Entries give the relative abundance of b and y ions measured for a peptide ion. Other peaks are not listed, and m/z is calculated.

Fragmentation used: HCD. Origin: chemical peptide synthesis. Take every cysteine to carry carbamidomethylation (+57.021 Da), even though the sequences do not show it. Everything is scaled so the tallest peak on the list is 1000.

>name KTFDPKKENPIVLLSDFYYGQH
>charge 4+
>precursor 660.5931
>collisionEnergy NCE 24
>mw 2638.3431
'156.077' '428' <y1>
'252.614' '70' <y4^2>
'284.135' '19' <y2>
'334.145' '179' <y5^2>
'341.157' '460' <y3>
'407.680' '251' <y6^2>
'433.575' '68' <b11^3>
'465.193' '49' <y7^2>
'466.598' '122' <b12^3>
'492.245' '438' <b4>
'504.220' '1000' <y4>
'504.292' '338' <b13^3>
'508.709' '120' <y8^2>
'541.987' '171' <b14^3>
'565.251' '47' <y9^2>
'570.998' '113' <b15^3>
'609.340' '352' <b16^3>
'621.793' '40' <y10^2>
'641.660' '36' <y16^3>
'649.859' '100' <b11^2>
'658.363' '83' <b17^3>
'667.283' '839' <y5>
'699.393' '342' <b12^2>
'712.717' '58' <b18^3>
'755.935' '941' <b13^2>
'812.477' '454' <b14^2>
'814.352' '340' <y6>
'855.993' '156' <b15^2>
'913.507' '915' <b16^2>
'929.379' '230' <y7>
'987.041' '484' <b17^2>
'1016.411' '349' <y8>
'1068.572' '102' <b18^2>
'1129.495' '50' <y9>
//

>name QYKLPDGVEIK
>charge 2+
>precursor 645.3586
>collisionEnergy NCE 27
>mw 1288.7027
'147.113' '116' <y1>
'260.197' '182' <y2>
'292.129' '72' <b2>
'389.239' '41' <y3>
'420.224' '33' <b3>
'435.750' '12' <y8^2>
'499.798' '61' <y9^2>
'515.764' '31' <b9^2>
'533.308' '120' <b4>
'545.329' '202' <y5>
'572.306' '10' <b10^2>
'581.329' '32' <y10^2>
'660.356' '30' <y6>
'745.388' '25' <b6>
'757.409' '1000' <y7>
'870.493' '307' <y8>
'901.478' '10' <b8>
'998.588' '253' <y9>
'1030.520' '48' <b9>
'1143.604' '22' <b10>
'1161.651' '16' <y10>
//

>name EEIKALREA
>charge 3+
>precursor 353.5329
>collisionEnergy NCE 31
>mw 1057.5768
'344.211' '165' <y6^2>
'375.199' '286' <y3>
'488.283' '520' <y4>
'559.320' '1000' <y5>
'687.415' '191' <y6>
//

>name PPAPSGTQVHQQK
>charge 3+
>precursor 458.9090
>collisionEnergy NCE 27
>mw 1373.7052
'147.113' '148' <y1>
'270.648' '168' <y4^2>
'540.289' '324' <y4>
'555.289' '1000' <y10^2>
'590.807' '365' <y11^2>
'608.304' '188' <b7>
'614.807' '210' <b12^2>
'639.333' '759' <y12^2>
'736.362' '213' <b8>
//